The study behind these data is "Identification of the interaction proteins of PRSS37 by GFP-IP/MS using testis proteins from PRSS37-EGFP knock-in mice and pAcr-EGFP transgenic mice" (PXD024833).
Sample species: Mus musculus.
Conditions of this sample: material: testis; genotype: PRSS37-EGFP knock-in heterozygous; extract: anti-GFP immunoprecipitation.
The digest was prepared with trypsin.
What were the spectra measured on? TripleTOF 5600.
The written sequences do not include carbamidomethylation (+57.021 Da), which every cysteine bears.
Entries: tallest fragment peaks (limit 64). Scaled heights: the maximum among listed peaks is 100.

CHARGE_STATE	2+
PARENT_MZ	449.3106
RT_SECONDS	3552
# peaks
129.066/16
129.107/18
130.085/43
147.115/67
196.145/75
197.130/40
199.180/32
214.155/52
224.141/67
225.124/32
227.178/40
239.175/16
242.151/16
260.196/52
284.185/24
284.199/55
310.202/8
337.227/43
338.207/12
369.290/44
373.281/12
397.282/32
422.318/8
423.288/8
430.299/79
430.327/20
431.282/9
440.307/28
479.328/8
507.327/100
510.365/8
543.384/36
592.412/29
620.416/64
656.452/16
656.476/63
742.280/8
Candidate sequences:
1) QLLIGLLK [very strong]
PTMs: none | Theoretical neutral mass: 896.6059 Da | Intensity explained: 67% | Protein match: Syndetin (Vps50, Q8CI71) | Position in protein: 165-172
Annotated peaks:
- y_1, 147.12
- y_2, 260.20
- y_3, 373.28
- y_4, 430.30
- y_5, 543.38
- y_6, 656.48
- b_2, 242.15
- y_1-NH3, 130.09
- b_2-H2O, 224.14
- b_2-NH3, 225.12
- b_3-H2O, 337.23
- b_3-NH3, 338.21
- b_5-H2O, 507.33
- b_6-H2O, 620.42
- a_2, 214.16
- parent-H2O²⁺, 440.31
- internal-LIG, 284.20
- internal-LLIG, 397.28